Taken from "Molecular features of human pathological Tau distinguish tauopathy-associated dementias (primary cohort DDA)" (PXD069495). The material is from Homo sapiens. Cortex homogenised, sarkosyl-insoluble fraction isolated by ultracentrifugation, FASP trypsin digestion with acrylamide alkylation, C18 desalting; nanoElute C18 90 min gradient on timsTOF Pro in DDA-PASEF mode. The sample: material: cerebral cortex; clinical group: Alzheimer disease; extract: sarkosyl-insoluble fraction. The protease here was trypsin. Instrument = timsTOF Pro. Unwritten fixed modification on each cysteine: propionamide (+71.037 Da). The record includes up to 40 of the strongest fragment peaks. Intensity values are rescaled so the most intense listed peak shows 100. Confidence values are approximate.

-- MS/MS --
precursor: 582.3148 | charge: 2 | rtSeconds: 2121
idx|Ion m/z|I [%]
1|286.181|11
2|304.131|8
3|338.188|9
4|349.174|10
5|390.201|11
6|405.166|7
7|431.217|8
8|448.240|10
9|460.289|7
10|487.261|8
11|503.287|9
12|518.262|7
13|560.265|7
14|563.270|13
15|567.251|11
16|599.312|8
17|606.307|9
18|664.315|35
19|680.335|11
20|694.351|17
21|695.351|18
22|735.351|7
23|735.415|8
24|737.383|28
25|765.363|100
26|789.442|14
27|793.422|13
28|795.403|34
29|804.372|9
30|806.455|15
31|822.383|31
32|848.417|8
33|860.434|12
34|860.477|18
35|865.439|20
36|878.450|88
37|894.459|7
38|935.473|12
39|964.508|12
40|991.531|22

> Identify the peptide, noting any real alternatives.
TAILTTDVSDK, 0.99

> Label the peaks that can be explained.
349.174 -> y3+; 448.240 -> y4+; 563.270 -> y5+; 664.315 -> y6+; 765.363 -> y7+; 878.450 -> y8+; 991.531 -> y9+; 286.181 -> b3+; 431.217 -> y4-NH3+; 860.434 -> y8-H2O+; 487.261 -> y9-H2O++

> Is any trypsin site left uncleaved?
Zero.

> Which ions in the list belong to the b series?
b3.

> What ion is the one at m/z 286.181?
m/z 286.181, ion b3+, the first 3 residues (TAI), charge 1+.